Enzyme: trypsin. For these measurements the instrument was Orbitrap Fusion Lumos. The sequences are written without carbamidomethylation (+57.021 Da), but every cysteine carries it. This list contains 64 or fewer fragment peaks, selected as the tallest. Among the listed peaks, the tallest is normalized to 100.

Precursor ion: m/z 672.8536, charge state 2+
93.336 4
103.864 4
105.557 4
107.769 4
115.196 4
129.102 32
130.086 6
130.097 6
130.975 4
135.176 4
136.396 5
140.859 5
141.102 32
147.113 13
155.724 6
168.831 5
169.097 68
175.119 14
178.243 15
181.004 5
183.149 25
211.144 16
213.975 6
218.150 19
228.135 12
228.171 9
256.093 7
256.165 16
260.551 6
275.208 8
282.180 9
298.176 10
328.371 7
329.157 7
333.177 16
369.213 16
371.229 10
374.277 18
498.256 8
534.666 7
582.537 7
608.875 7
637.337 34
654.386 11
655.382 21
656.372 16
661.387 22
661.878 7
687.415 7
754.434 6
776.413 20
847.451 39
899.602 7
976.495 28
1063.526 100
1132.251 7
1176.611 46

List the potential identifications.
APISEADATDVKK, confident, 99%

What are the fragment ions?
y1-18 = 129.102; y1-17 = 130.086; a2 = 141.102; y1 = 147.113; b2 = 169.097; internal PI-28 = 183.149; internal PI = 211.144; internal VK = 228.171; y2 = 275.208; b3 = 282.180; internal PIS = 298.176; b4 = 369.213; y3 = 374.277; b5 = 498.256; y12^2+ = 637.337; y6 = 661.387; y7 = 776.413; y8 = 847.451; y9 = 976.495; y10 = 1063.526; y11 = 1176.611

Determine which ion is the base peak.
The signal at m/z 1063.526 corresponds to y10, namely the last 10 residues (SEADATDVKK), charge 1+.

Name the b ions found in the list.
b2, b3, b4 and b5.

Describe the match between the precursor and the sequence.
A theoretical m/z of 672.8539 puts the error at -0.5 ppm.